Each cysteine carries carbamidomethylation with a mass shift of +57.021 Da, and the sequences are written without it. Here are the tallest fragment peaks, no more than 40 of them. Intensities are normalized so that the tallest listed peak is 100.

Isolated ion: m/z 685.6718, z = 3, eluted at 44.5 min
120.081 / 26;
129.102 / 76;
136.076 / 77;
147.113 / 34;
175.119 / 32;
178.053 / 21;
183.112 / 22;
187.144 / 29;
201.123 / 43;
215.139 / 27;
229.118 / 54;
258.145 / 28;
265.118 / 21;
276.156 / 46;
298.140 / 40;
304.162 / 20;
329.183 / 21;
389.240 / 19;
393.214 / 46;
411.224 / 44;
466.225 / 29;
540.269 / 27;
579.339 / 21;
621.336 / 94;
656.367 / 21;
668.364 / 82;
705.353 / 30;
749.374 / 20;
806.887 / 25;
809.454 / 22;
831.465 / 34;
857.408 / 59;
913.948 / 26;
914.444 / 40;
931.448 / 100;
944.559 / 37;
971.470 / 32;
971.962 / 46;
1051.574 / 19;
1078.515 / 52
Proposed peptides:
1) LDITDQYKFPEGSKEER (confidence 99%)
Monoisotopic mass: 2053.9956 Da
Precursor error: -1.0 ppm
Explained intensity: 50%
Cleavages seen: 10 of 16
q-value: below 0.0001
From protein: protein-glutamine gamma-glutamyltransferase (f13a1b, A0A8C4F060)
Residues: 494-510
Taxon: Dicentrarchus labrax
Residues the ladder does not order: Q6-K8, P10-E11, G12-E15
Peaks accounted for: y1 175.119; y2 304.162; y6 705.353; y8 931.448; y8^2 466.225; y9 1078.515; y12^2 749.374; y13^2 806.887; y14^2 857.408; y15^2 913.948; y16^2 971.470; b2 229.118; b5-18 540.269; a2 201.123; internal IT-28 187.144; internal IT 215.139; internal KE 258.145; imm(F) 120.081; imm(Y) 136.076; y15^2 iso1 914.444

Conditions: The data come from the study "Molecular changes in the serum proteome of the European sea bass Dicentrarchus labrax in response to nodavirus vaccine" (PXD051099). Organism(s): Dicentrarchus labrax. Proteins were proteolysed with trypsin. These spectra were measured on Orbitrap Exploris 480.